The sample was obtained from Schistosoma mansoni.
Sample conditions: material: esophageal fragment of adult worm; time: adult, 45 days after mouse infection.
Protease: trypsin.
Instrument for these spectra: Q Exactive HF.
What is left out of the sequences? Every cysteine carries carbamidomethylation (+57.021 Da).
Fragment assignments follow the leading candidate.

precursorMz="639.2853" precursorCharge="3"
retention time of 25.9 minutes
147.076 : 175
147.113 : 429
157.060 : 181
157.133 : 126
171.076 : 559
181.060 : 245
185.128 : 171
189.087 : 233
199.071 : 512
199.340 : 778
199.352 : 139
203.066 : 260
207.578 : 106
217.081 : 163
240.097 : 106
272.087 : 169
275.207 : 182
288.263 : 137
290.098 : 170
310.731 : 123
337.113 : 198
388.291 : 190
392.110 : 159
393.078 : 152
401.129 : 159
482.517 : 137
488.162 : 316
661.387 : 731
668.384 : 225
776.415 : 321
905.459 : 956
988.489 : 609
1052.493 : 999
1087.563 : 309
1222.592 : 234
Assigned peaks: 1052.493 y9, 905.459 y8, 661.387 y6, 988.489 y9-CH4SO, 199.071 b2-H2O, 147.113 y1, 776.415 y7, 488.162 b5-H2O, 1087.563 y10-CH4SO, 203.066 internal SD, 1222.592 y11, 189.087 a2, 388.291 y3, 275.207 y2, 290.098 internal SSD, 272.087 internal SSD-H2O, 217.081 b2, 392.110 internal M(+15.99)ED, 401.129 b4-H2O
Match: ESSDSSTAVM(+15.99)EDSADIKK (very strong)
Modified residues: oxidation on M10
Elemental formula: C75H126N20O36S
Theoretical neutral mass: 1914.8364 Da
Error: -1.2 ppm
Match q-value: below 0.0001
Protein match: calcium/calmodulin-dependent protein kinase (A0A3Q0KCB8)
Taxon: Schistosoma mansoni